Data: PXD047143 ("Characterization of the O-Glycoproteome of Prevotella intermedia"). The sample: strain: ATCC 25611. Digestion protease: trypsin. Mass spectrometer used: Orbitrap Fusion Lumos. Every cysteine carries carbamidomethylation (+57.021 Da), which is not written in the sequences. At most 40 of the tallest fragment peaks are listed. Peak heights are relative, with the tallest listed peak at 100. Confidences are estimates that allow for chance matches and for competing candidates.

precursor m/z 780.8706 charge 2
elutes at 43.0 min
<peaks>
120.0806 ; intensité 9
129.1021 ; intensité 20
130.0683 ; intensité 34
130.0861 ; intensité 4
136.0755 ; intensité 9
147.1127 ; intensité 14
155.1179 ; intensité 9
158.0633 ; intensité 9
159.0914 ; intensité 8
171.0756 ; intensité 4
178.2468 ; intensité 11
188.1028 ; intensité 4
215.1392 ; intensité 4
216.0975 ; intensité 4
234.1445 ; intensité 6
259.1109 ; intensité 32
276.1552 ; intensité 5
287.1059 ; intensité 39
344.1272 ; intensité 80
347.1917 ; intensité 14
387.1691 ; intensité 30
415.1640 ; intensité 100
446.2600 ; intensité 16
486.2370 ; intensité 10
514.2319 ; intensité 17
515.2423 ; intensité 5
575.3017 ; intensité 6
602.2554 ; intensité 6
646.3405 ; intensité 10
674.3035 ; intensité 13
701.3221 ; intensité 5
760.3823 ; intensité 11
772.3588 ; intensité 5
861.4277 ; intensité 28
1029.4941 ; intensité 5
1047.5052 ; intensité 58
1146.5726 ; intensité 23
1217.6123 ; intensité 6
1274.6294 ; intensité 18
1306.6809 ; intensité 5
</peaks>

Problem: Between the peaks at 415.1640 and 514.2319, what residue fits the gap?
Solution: The observed gap, 99.0679, agrees with the residue mass of valine (V), 99.0684.

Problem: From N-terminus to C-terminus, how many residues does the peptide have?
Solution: 14 residues.

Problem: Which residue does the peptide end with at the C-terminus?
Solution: The residue is lysine (K).

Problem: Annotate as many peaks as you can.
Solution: 129.1021 y1-H2O, 130.0683 a1, 130.0861 y1-NH3, 147.1127 y1, 158.0633 b1, 159.0914 immonium W, 188.1028 internal TN-CO, 216.0975 internal TN, 259.1109 a2, 276.1552 y2, 287.1059 b2, 344.1272 b3, 347.1917 y3, 387.1691 a4, 415.1640 b4, 446.2600 y4, 486.2370 a5, 514.2319 b5, 575.3017 y5, 646.3405 y6, 760.3823 y7, 772.3588 prec-NH3++, 861.4277 y8, 1029.4941 y9-H2O, 1047.5052 y9, 1146.5726 y10, 1217.6123 y11, 1274.6294 y12

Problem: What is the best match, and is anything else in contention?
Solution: (+26.02)-MEGAVWTNAEVAEK
How sure: 90%